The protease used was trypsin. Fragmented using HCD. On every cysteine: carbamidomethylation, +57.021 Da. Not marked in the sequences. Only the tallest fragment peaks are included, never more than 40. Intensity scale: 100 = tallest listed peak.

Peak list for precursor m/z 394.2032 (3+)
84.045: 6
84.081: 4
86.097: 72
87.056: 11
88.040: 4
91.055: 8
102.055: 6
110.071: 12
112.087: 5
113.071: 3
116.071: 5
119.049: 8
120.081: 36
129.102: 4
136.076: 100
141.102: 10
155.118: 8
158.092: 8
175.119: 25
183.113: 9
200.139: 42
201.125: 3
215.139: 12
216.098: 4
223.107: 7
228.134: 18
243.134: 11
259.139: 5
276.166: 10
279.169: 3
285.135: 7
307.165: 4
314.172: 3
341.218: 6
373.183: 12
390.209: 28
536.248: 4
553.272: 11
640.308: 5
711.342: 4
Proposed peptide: NILEASYNTR (firm)
Modified residues: none; Elemental formula: C50H81N15O18; Calculated monoisotopic mass: 1179.5884 Da; Backbone bonds with an ion: 8 of 9
Annotation:
84.045: 6 [Imm-E-H2O]
84.081: 4 [?]
86.097: 72 [Imm-L/I]
87.056: 11 [a1]
88.040: 4 [?]
91.055: 8 [?]
102.055: 6 [Imm-E]
110.071: 12 [?]
112.087: 5 [Imm-R-NH3]
113.071: 3 [?]
116.071: 5 [?]
119.049: 8 [?]
120.081: 36 [?]
129.102: 4 [?]
136.076: 100 [Imm-Y]
141.102: 10 [?]
155.118: 8 [?]
158.092: 8 [y1-NH3]
175.119: 25 [y1]
183.113: 9 [?]
200.139: 42 [a2]
201.125: 3 [?]
215.139: 12 [int LE-CO]
216.098: 4 [int NT]
223.107: 7 [?]
228.134: 18 [b2]
243.134: 11 [int LE]
259.139: 5 [y2-NH3]
276.166: 10 [y2]
279.169: 3 [?]
285.135: 7 [?]
307.165: 4 [?]
314.172: 3 [int LEA]
341.218: 6 [b3]
373.183: 12 [y3-NH3]
390.209: 28 [y3]
536.248: 4 [y4-NH3]
553.272: 11 [y4]
640.308: 5 [y5]
711.342: 4 [y6]